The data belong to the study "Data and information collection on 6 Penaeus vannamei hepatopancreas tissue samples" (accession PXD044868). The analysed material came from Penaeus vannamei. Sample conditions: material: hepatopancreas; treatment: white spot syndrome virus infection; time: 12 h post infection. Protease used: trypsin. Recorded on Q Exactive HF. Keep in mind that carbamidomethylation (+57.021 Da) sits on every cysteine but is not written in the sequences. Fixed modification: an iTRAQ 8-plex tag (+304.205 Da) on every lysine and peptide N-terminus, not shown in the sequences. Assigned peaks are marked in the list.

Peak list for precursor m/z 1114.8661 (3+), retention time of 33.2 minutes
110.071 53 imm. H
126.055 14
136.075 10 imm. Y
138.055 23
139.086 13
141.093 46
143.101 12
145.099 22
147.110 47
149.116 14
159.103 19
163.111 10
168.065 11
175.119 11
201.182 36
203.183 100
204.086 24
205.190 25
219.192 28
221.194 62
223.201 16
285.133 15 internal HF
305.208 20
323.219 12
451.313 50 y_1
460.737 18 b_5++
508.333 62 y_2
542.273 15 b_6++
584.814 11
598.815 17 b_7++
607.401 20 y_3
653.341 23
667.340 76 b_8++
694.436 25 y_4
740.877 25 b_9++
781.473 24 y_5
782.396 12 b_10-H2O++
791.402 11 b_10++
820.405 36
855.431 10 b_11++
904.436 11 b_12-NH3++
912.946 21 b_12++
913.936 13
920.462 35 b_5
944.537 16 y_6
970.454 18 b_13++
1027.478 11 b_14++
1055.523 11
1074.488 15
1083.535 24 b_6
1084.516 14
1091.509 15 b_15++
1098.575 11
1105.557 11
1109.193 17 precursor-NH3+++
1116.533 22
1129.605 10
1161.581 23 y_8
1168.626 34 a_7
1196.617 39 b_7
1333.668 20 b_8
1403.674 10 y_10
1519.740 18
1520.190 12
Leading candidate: TNERDYIHFTQDDNQGCYSSVGK (0.99)
Molecular formula: C128[13C]14H216N40[15N]2O49S
Calculated mass: 3341.5832 Da
Precursor mass error: -2.0 ppm
Backbone bonds with an ion: 17 of 22
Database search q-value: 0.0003
From protein: Metalloendopeptidase (C7M84_021846, A0A423S926)
Residues: 109-131
Measured neutral mass: 3341.576 Da